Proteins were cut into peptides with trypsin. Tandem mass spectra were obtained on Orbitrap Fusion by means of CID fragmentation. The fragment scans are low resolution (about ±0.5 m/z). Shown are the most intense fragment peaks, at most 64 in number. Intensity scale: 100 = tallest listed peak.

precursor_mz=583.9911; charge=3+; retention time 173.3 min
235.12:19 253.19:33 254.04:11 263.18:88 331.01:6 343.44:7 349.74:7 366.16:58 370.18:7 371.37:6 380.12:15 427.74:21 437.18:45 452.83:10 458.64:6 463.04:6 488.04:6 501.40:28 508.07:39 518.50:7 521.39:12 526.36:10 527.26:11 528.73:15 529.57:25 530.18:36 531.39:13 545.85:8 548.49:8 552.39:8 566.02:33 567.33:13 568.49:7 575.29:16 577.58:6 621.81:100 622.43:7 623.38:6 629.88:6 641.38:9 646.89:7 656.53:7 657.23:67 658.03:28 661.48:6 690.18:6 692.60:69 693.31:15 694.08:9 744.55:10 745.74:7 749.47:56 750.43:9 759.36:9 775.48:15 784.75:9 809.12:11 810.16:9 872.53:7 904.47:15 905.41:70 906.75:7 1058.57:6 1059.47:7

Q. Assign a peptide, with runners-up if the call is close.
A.
- (+229.16)-DLAETLEGLAAALPH (firm, 99%)

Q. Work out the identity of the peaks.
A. y2-H2O = 235.12; y2 = 253.19; y3 = 366.16; y4 = 437.18; b7++ or a3 = 501.40; y5 = 508.07; b8++ = 530.18; b10++ = 621.81; y13++ = 646.89; b11++ = 657.23; b12++ = 693.31; y8 or b13++ = 749.47; b5 = 759.36; b6 = 872.53; b8 = 1058.57

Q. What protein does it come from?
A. Nucleolar 27S pre-rRNA processing Urb2/Npa2 C-terminal domain-containing protein (PAPYR_2978, A0ABQ8USQ2), residues 942 to 956.

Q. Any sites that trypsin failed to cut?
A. Zero.

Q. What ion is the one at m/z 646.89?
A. The peak at m/z 646.89 is the ion y13++, which here means the last 13 residues (AETLEGLAAALPH), charge 2+.